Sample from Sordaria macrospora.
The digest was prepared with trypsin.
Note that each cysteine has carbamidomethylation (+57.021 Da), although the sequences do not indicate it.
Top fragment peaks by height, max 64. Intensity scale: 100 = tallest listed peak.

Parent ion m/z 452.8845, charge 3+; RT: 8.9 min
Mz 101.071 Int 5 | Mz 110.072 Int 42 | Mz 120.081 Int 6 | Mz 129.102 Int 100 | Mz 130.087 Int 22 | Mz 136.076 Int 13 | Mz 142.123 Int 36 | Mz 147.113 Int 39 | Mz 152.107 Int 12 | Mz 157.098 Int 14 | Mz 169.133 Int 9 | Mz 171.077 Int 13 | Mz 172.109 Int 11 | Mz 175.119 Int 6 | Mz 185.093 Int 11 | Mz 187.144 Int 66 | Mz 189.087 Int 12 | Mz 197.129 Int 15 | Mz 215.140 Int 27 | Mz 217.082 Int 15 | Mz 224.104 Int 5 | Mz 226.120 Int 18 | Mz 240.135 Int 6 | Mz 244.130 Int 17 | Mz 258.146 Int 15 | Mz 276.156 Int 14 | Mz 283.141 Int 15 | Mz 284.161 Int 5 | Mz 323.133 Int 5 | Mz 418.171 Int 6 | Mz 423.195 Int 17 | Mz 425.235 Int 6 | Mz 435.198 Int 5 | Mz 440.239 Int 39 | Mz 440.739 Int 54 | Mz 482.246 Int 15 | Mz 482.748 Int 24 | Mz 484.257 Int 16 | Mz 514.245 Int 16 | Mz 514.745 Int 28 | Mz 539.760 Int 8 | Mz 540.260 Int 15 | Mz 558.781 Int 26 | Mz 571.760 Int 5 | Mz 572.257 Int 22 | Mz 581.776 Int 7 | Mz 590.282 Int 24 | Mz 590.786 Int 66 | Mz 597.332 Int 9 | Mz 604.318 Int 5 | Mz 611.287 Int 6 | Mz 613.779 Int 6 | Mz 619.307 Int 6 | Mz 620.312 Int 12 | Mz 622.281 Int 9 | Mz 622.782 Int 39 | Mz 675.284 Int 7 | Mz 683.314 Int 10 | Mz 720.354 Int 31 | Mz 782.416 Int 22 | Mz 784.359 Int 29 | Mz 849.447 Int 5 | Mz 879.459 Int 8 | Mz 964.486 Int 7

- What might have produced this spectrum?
  1. ITDDKTM(+15.99)IM(+15.99)EK - confident

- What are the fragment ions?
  {"129.102": "y1-H2O", "130.087": "y1-NH3", "147.113": "y1", "187.144": "a2", "197.129": "b2-H2O", "215.140": "b2", "258.146": "y2-H2O", "276.156": "y2", "423.195": "y3", "482.246": "y8-CH4SO²⁺", "514.245": "y8²⁺", "539.760": "y9-CH4SO²⁺", "571.760": "y9²⁺", "590.282": "y10-CH4SO²⁺", "622.281": "y10²⁺", "683.314": "y5", "784.359": "y6"}

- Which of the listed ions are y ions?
  y1, y2, y3, y5, y6, y8, y9 and y10.